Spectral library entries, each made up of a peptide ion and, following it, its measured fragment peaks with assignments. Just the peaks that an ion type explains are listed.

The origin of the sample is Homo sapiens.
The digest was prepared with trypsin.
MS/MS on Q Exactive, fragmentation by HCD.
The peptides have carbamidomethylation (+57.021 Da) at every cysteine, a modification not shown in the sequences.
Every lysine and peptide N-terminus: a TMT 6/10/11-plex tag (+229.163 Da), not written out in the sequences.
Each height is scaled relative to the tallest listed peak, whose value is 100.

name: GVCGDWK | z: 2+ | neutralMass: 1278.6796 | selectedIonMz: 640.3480
# m/z,RelativeIntensity %,assignment
159.091,11,imm(W)
230.170,100,intact tag
259.196,7,a1
287.191,24,b1
358.265,19,a2
376.276,43,y1
386.261,16,b2
546.289,8,b3
562.356,59,y2
603.317,4,b4
659.371,2,y3-H2O
718.339,62,b5
734.401,4,y4
894.432,12,y5
904.417,4,b6
How sure: 99%